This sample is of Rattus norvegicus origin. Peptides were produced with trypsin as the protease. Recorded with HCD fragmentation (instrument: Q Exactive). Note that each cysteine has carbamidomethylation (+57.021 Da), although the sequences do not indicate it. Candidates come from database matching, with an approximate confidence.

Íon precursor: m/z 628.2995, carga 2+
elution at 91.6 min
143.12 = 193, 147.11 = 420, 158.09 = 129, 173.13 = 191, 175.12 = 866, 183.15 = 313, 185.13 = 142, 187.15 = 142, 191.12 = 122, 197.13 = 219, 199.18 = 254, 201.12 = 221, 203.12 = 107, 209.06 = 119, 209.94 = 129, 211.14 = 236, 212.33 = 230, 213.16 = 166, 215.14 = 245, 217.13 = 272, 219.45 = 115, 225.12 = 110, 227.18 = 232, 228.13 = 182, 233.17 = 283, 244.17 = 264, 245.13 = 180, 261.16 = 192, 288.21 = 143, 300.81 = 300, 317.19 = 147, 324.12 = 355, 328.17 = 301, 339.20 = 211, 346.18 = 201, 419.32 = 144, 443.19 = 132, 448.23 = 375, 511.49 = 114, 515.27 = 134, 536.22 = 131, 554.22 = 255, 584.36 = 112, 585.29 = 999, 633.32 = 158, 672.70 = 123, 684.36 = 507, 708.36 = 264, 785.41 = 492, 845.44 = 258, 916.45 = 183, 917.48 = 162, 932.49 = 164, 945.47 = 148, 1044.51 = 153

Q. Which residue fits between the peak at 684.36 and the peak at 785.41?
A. The gap equals 101.05 and corresponds to threonine (T), which has a residue mass of 101.05.

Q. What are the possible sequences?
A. [Gln->pyro-Glu]-QDPFTVHMAAR (prob. 99%)

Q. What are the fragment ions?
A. 585.29 (y5); 175.12 (y1); 684.36 (y6); 785.41 (y7); 448.23 (y4); 324.12 (b3); 328.17 (int PFT-H2O); 554.22 (b5-H2O); 346.18 (int PFT); 932.49 (y8); 317.19 (y3); 515.27 (y9(2+)); 158.09 (y1-NH3); 209.06 (b2-H2O)

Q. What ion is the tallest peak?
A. m/z 585.29 corresponds to y5, i.e. the last 5 residues (HMAAR), charge 1+.

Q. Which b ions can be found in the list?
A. b3.